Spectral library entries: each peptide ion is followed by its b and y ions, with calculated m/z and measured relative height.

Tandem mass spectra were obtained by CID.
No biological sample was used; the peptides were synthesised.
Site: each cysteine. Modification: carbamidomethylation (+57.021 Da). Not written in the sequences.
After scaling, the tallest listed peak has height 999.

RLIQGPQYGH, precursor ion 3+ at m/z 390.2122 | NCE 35
135.600, 44 b2^2 / 156.077, 289 y1 / 188.584, 22 y3^2 / 192.142, 11 b3^2 / 213.098, 122 y2 / 256.171, 611 b4^2 / 270.192, 144 b2 / 284.682, 389 b5^2 / 301.140, 999 y5^2 / 329.651, 988 y6^2
333.208, 233 b6^2 / 376.162, 688 y3 / 383.277, 977 b3 / 393.680, 22 y7^2 / 397.238, 122 b7^2 / 450.222, 55 y8^2 / 478.769, 133 b8^2 / 504.220, 178 y4 / 506.764, 133 y9^2 / 507.280, 133 b9^2
511.335, 566 b4 / 568.357, 544 b5 / 601.273, 289 y5 / 658.294, 500 y6 / 665.409, 22 b6

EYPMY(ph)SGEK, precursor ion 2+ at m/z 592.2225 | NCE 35
293.113, 30 b2 / 420.209, 40 y4 / 446.170, 999 y7^2 / 663.239, 40 y5 / 794.279, 20 y6 / 891.332, 160 y7

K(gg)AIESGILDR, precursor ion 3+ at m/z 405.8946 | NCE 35
157.595, 70 b2^2 / 175.119, 999 y1 / 202.119, 400 y3^2 / 214.137, 80 b3^2 / 258.661, 340 y4^2 / 278.658, 70 b4^2 / 287.171, 150 y5^2 / 290.146, 609 y2 / 314.182, 100 b2 / 322.174, 80 b5^2
330.687, 320 y6^2 / 350.685, 240 b6^2 / 395.209, 30 y7^2 / 403.230, 10 y3 / 427.266, 120 b3 / 451.751, 30 y8^2 / 463.769, 390 b8^2 / 487.269, 110 y9^2 / 516.314, 250 y4 / 521.282, 30 b9^2
556.309, 220 b4 / 573.336, 110 y5 / 643.341, 140 b5 / 660.367, 60 y6 / 700.362, 829 b6 / 813.446, 200 b7

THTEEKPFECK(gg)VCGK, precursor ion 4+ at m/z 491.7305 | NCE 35
204.134, 70 y2 / 232.120, 10 y4^2 / 239.114, 160 b2 / 242.785, 10 b6^3 / 340.162, 20 b3 / 353.189, 20 y5^2 / 364.165, 340 y3 / 413.527, 140 y9^3 / 433.205, 90 y6^2 / 456.225, 20 y10^3
463.233, 999 y4 / 469.204, 130 b4 / 485.735, 30 b8^2 / 499.239, 30 y11^3 / 501.230, 50 b11^3 / 534.252, 150 b12^3 / 542.253, 20 y12^3 / 550.256, 60 b9^2 / 571.260, 20 y8^2 / 575.936, 360 y13^3
587.596, 110 b13^3 / 598.247, 90 b5 / 606.603, 40 b14^3 / 619.786, 210 y9^2 / 621.622, 40 y14^3 / 630.272, 150 b10^2 / 683.834, 10 y10^2 / 705.371, 40 y5 / 726.342, 30 b6 / 748.355, 80 y11^2
751.341, 50 b11^2 / 865.402, 10 y6

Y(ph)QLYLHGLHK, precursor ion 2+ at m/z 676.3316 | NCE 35
284.172, 60 y2 / 296.172, 40 y5^2 / 352.714, 80 y6^2 / 372.096, 589 b2 / 397.256, 200 y3 / 434.245, 500 y7^2 / 449.697, 50 b6^2 / 454.277, 509 y4 / 478.207, 60 b7^2 / 485.180, 410 b3
490.787, 130 y8^2 / 534.749, 290 b8^2 / 554.817, 709 y9^2 / 591.336, 999 y5 / 603.279, 699 b9^2 / 648.243, 779 b4 / 704.420, 719 y6 / 761.327, 220 b5 / 867.484, 939 y7 / 898.386, 490 b6
955.407, 130 b7 / 980.568, 639 y8 / 1068.491, 290 b8 / 1108.626, 110 y9 / 1205.550, 500 b9

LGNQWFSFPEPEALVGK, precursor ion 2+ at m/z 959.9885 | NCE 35
303.203, 20 y3 / 413.214, 30 b4 / 416.287, 20 y4 / 487.324, 30 y5 / 599.294, 80 b5 / 616.366, 10 y6 / 713.419, 190 y7 / 746.362, 90 b6 / 817.914, 20 y14^2 / 833.394, 60 b7
842.462, 30 y8 / 874.936, 20 y15^2 / 939.515, 999 y9 / 980.462, 120 b8 / 1086.583, 310 y10 / 1173.615, 500 y11 / 1206.558, 90 b10 / 1320.683, 380 y12 / 1432.653, 30 b12 / 1503.690, 40 b13
1506.763, 130 y13 / 1616.774, 40 b14 / 1715.843, 100 b15 / 1772.864, 10 b16

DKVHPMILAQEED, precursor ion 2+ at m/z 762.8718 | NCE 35
244.129, 20 b2 / 263.087, 20 y2 / 343.198, 60 b3 / 354.679, 10 b6^2 / 392.130, 90 y3 / 411.221, 20 b7^2 / 467.763, 40 b8^2 / 480.257, 809 b4 / 503.281, 90 b9^2 / 520.189, 140 y4
567.310, 120 b10^2 / 577.309, 40 b5 / 591.226, 190 y5 / 631.832, 380 b11^2 / 641.311, 80 y11^2 / 696.353, 819 b12^2 / 704.310, 430 y6 / 705.358, 529 y12^2 / 708.350, 200 b6 / 817.394, 110 y7
821.434, 729 b7 / 934.518, 699 b8 / 948.434, 80 y8 / 1005.555, 589 b9 / 1045.487, 999 y9 / 1133.614, 609 b10 / 1182.546, 140 y10 / 1262.656, 220 b11 / 1281.614, 60 y11

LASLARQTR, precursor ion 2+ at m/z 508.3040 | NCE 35
175.119, 588 y1 / 185.128, 353 b2 / 272.160, 470 b3 / 276.167, 118 y2 / 316.185, 118 y5^2 / 372.727, 294 y6^2 / 385.245, 118 b4 / 404.225, 470 y3 / 416.243, 999 y7^2 / 421.248, 118 b8^2
451.762, 529 y8^2 / 456.282, 118 b5 / 560.326, 176 y4 / 612.383, 411 b6 / 631.363, 176 y5 / 740.441, 176 b7 / 744.448, 59 y6 / 831.480, 118 y7 / 841.489, 881 b8

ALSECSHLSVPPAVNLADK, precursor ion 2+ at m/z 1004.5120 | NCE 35
446.261, 20 y4 / 560.304, 40 y5 / 659.372, 30 y6 / 781.885, 10 b15^2 / 785.325, 70 b7 / 804.414, 20 y15^2 / 827.462, 30 y8 / 838.427, 20 b16^2 / 868.935, 10 y16^2 / 873.946, 20 b17^2
898.409, 969 b8 / 912.451, 50 y17^2 / 924.515, 999 y9 / 931.459, 20 b18^2 / 968.993, 50 y18^2 / 985.441, 90 b9 / 1023.583, 80 y10 / 1084.509, 410 b10 / 1110.615, 180 y11 / 1181.562, 30 b11
1223.699, 60 y12 / 1349.652, 20 b13 / 1360.758, 30 y13 / 1447.790, 20 y14 / 1448.720, 40 b14 / 1675.847, 10 b16 / 1746.884, 20 b17 / 1861.911, 10 b18

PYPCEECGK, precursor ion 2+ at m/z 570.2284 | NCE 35
261.123, 180 b2 / 364.165, 10 y3 / 440.170, 440 y7^2 / 493.208, 20 y4 / 521.702, 60 y8^2 / 622.250, 10 y5 / 647.249, 10 b5 / 782.281, 20 y6 / 879.333, 999 y7 / 1042.397, 10 y8

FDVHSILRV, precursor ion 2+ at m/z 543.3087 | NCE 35
263.103, 70 b2 / 274.187, 50 y2 / 362.171, 20 b3 / 362.727, 509 y6^2 / 387.271, 110 y3 / 412.261, 999 y7^2 / 469.775, 140 y8^2 / 484.769, 619 b8^2 / 499.230, 230 b4 / 500.355, 230 y4
586.262, 80 b5 / 587.388, 799 y5 / 699.346, 40 b6 / 724.446, 270 y6 / 812.430, 50 b7 / 823.515, 50 y7